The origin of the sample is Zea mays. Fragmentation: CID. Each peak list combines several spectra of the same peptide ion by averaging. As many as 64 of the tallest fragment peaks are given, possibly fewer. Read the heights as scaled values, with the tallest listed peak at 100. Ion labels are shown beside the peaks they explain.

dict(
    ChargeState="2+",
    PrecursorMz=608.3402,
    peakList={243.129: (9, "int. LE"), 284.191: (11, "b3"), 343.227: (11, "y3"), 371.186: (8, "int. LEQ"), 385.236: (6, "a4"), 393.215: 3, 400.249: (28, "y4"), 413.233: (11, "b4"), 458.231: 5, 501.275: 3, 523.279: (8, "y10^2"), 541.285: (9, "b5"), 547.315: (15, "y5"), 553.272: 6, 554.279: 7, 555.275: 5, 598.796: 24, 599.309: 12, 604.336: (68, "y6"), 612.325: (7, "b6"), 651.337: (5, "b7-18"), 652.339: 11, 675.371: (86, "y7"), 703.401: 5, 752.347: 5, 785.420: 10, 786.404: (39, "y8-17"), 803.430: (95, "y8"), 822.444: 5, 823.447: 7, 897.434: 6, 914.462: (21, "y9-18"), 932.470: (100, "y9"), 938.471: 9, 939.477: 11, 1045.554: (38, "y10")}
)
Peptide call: GLLEQAGFGPVK
ID confidence: near certain
Mods: none; Elemental formula: C56H90N14O16; Explained intensity: 81%; Bond coverage: 8 of 11; Residues the ladder does not order: G1-L2, P10-K12